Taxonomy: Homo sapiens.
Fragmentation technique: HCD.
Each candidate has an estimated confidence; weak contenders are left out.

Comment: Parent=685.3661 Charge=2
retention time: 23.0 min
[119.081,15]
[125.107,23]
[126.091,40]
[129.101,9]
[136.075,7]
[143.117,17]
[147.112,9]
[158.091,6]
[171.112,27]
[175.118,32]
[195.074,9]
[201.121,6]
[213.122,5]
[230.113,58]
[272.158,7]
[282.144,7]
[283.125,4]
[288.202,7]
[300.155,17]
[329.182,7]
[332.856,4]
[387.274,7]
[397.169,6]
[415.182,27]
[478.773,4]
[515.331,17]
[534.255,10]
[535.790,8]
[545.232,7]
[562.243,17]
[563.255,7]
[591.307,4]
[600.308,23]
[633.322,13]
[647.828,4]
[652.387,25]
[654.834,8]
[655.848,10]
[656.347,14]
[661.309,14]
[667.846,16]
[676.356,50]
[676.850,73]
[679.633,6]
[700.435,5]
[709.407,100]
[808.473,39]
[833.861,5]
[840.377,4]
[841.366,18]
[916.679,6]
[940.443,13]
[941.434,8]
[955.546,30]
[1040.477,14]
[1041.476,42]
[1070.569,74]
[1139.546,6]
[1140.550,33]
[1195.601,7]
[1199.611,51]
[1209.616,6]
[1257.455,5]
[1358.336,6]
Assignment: (+42.01)-KEDFVGHQVLR (almost certain)
PTMs: acetylation on the N-terminus
Molecular formula: C61H96N18O18
Monoisotopic mass: 1368.7150 Da
Bond coverage: 10 of 10
Species: Homo sapiens
Precursor neutral mass: 1368.718 Da
Stretches of unproven order: none
Interpreted peaks: 143.117 (a1), 158.091 (y1-NH3), 171.112 (b1), 175.118 (y1), 272.158 (a2), 282.144 (b2-H2O), 283.125 (b2-NH3), 288.202 (y2), 300.155 (b2), 387.274 (y3), 397.169 (b3-H2O), 415.182 (b3), 515.331 (y4), 534.255 (a4), 535.790 (y9++), 545.232 (b4-NH3), 562.243 (b4), 591.307 (y10-H2O++), 600.308 (y10++), 633.322 (a5), 652.387 (y5), 661.309 (b5), 676.356 (precursor-H2O++), 676.850 (precursor-NH3++), 709.407 (y6), 808.473 (y7), 955.546 (y8), 1070.569 (y9), 1195.601 (b10), 1199.611 (y10)